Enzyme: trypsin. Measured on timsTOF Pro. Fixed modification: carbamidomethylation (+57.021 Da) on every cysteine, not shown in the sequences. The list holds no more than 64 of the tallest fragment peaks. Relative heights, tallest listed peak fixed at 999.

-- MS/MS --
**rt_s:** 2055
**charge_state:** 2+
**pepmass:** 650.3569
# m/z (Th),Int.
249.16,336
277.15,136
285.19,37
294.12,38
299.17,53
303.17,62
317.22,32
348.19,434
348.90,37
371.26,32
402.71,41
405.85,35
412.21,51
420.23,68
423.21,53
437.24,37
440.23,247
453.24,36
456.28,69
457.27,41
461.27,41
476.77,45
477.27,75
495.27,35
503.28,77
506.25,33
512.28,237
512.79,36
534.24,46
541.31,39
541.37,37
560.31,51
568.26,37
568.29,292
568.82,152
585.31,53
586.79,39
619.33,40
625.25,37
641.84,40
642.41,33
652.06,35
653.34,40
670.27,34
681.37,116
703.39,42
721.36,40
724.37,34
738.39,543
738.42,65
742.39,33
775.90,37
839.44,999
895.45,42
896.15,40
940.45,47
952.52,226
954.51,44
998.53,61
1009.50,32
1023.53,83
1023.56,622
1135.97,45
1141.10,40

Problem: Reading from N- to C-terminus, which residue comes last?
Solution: The residue is arginine (R).

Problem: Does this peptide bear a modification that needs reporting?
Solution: No, nothing to report.

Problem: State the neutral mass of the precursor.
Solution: 1298.699 Da, obtained as 2 × (m/z − 1.00728).

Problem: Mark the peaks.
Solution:
249.16 a2
277.15 b2
299.17 GLQ internal
303.17 y3
348.19 b3
420.23 y8(2+)
423.21 y4-NH3
440.23 y4
461.27 b4
476.77 y9(2+)
503.28 y10-H2O(2+)
512.28 y10(2+)
560.31 y11-NH3(2+)
568.29 y5
568.82 y11(2+)
619.33 b6
641.84 precursor-NH3(2+)
681.37 y6
721.36 y7-NH3
738.39 y7
839.44 y8
952.52 y9
1023.56 y10

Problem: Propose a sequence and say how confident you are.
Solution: YIALTGLQHAGR
Assignment confidence: 99%

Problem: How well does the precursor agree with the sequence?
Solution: theoretical_mz=650.3620; error=-7.9 ppm.